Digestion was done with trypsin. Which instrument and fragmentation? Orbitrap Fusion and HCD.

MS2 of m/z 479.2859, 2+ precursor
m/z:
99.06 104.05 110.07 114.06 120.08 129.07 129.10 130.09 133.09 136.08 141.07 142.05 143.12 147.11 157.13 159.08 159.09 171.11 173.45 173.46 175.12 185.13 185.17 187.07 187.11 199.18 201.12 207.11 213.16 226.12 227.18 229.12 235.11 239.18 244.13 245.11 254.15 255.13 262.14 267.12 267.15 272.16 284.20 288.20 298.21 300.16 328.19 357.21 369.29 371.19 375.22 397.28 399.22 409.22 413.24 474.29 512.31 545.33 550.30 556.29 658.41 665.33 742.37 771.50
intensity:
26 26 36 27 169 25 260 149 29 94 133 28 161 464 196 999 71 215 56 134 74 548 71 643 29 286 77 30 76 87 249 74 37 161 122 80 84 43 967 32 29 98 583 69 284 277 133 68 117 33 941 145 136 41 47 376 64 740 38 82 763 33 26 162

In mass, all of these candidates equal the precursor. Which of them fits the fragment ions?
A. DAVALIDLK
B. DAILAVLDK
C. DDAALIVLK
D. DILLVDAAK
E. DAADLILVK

DAILAVLDK, option B. Matched ions (b and y): 4 for A, 10 for B, 1 for C, 2 for D and 3 for E.

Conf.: high
Peak identities: 129.10 is y1-H2O, 130.09 is y1-NH3, 143.12 is int AV-CO, 147.11 is y1, 157.13 is int AI-CO, 159.08 is a2, 171.11 is int AV, 185.13 is int AI, 185.17 is int VL-CO, 187.07 is b2, 199.18 is int IL-CO, 201.12 is int LD-CO, 213.16 is int VL, 227.18 is int IL, 229.12 is int LD, 244.13 is y2-H2O, 245.11 is y2-NH3, 262.14 is y2, 272.16 is a3, 284.20 is int LAV, 298.21 is int AIL, 300.16 is b3, 328.19 is int VLD, 357.21 is y3-H2O, 375.22 is y3, 397.28 is int ILAV, 399.22 is int AVLD, 413.24 is b4, 474.29 is y4, 545.33 is y5, 658.41 is y6, 771.50 is y7